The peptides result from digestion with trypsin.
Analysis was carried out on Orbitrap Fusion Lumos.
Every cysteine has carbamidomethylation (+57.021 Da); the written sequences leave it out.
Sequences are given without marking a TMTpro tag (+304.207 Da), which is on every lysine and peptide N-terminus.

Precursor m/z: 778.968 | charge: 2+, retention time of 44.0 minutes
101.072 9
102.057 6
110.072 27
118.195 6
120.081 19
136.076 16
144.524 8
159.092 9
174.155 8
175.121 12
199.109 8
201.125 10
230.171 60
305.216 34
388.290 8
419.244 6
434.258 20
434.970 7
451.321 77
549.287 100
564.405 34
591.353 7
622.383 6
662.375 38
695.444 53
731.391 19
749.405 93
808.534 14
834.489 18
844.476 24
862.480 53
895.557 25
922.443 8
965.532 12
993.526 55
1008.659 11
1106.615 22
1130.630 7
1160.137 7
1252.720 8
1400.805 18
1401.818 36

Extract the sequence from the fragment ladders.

The precursor, m/z 778.968 with charge state 2+, has neutral mass 1555.921 Da.

Stepping through the y ions from the C-terminus, beginning from water plus a proton (19.018):
y1 451.321: +432.303 = K(+304.21)
y2 564.405: +113.084 = L/I
y3 695.444: +131.039 = M
y4 808.534: +113.090 = L/I
y5 895.557: +87.023 = S
y6 1008.659: +113.102 = L/I
Gap between the last y ion and the whole peptide (MH+): 548.27 = a gap that fits D + E, after taking off the terminal +304.21 (order open)

b series from the N-terminal end, starting value H+ (1.007):
b1 434.258: +433.251 = E with the terminal +304.21
b2 549.287: +115.029 = D
b3 662.375: +113.088 = L/I
b4 749.405: +87.030 = S
b5 862.480: +113.075 = L/I
b6 993.526: +131.046 = M
b7 1106.615: +113.089 = L/I
The last b ion falls 432.30 short of MH+ minus water, which corresponds to K(+304.21)

Peptide match EDISIMIK; calc. mass 1555.914 Da. The ladders do not distinguish L from I.

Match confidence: 0.99
Assigned peaks:
E immonium: 102.057
internal IS: 201.125
whole tag: 305.216
b1: 434.258
y1: 451.321
b2: 549.287
y2: 564.405
b3: 662.375
y3: 695.444
b4-18: 731.391
b4: 749.405
y4: 808.534
a5: 834.489
b5-18: 844.476
b5: 862.480
y5: 895.557
a6: 965.532
b6: 993.526
y6: 1008.659
b7: 1106.615